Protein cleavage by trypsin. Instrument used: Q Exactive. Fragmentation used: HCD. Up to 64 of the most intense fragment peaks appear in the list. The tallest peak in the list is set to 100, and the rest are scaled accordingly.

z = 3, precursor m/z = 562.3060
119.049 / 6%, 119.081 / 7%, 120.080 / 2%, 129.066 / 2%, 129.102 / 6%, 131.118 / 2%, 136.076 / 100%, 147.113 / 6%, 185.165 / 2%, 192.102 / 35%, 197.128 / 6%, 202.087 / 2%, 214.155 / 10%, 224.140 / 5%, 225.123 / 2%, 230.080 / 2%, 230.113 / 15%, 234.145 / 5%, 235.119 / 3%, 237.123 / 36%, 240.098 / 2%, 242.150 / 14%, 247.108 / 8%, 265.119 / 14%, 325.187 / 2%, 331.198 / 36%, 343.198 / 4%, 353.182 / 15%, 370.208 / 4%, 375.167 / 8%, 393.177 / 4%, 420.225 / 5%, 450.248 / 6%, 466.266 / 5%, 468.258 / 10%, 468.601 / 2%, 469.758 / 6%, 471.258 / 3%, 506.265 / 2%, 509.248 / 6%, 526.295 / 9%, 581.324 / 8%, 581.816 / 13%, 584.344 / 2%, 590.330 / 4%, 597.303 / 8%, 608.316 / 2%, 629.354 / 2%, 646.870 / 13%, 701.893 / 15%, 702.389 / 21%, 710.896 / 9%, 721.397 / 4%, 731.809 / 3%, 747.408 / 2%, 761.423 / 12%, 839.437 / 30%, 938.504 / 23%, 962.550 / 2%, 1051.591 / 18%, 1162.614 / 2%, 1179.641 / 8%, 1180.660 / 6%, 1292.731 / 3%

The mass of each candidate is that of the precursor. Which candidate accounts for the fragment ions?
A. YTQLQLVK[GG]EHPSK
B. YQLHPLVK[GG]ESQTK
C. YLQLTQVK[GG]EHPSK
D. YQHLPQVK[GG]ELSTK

A, YTQLQLVK[GG]EHPSK. Count the b and y ions that match: 21 for A, 2 for B, 11 for C and 2 for D.

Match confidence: 99%
Matched peaks: {"y(1)-H2O": 129.102, "Imm-Y": 136.076, "y(1)": 147.113, "int(QL-CO)": 214.155, "int(TQ)": 230.113, "y(2)": 234.145, "int(HP)": 235.119, "a(2)": 237.123, "int(QL)": 242.150, "b(2)-H2O": 247.108, "b(2)": 265.119, "int(TQL-H2O)": 325.187, "y(3)": 331.198, "int(TQL)": 343.198, "int(QLQ)": 370.208, "b(3)-H2O": 375.167, "b(3)": 393.177, "y(6)++": 420.225, "y(4)-H2O": 450.248, "y(4)": 468.258, "y(7)++": 469.758, "int(VK[GG]E)": 471.258, "b(4)": 506.265, "int(K[GG]EH)": 509.248, "y(8)++": 526.295, "y(9)-H2O++": 581.324, "y(9)-NH3++": 581.816, "int(LVK[GG]E)": 584.344, "y(9)++": 590.330, "y(5)": 597.303, "int(VK[GG]EH)": 608.316, "y(10)++": 646.870, "y(11)-H2O++": 701.893, "y(11)-NH3++": 702.389, "y(11)++": 710.896, "b(6)": 747.408, "y(12)++": 761.423, "y(6)": 839.437, "y(7)": 938.504, "y(8)": 1051.591, "y(9)-NH3": 1162.614, "y(9)": 1179.641, "y(10)": 1292.731}